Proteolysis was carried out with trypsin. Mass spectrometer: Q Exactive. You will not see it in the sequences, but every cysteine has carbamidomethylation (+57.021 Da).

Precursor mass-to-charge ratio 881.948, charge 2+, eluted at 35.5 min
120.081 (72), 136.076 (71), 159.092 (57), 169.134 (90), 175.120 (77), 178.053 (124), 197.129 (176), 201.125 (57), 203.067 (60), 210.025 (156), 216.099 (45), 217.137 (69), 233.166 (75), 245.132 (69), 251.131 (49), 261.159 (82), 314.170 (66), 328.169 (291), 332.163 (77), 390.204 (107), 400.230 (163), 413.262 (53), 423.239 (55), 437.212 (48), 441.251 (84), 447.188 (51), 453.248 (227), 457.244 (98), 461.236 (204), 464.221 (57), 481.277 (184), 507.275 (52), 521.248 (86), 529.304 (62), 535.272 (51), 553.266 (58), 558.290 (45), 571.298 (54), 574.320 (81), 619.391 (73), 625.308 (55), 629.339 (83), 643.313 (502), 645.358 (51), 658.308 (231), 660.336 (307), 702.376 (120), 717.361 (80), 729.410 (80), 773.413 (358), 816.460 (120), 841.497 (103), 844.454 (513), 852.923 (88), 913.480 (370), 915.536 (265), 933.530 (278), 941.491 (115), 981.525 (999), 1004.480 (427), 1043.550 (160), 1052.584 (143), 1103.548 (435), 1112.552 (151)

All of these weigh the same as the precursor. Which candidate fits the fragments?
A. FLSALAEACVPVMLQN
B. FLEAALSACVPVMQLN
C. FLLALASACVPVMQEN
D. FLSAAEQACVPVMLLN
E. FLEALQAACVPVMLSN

Best fit: E

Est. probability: 99%
Peak annotations: b8 844.454 | y6-NH3 643.313 | b10 1103.548 | b9 1004.480 | b7 773.413 | y6 660.336 | int PVM 328.169 | b4 461.236 | a8 816.460 | b6 702.376 | b3 390.204 | int PVML 441.251 | b2 261.159 | b5 574.320 | int MLS 332.163 | a2 233.166 | immonium F 120.081 | int LEA 314.170 | y2-NH3 203.067 | y4 464.221 | y4-NH3 447.188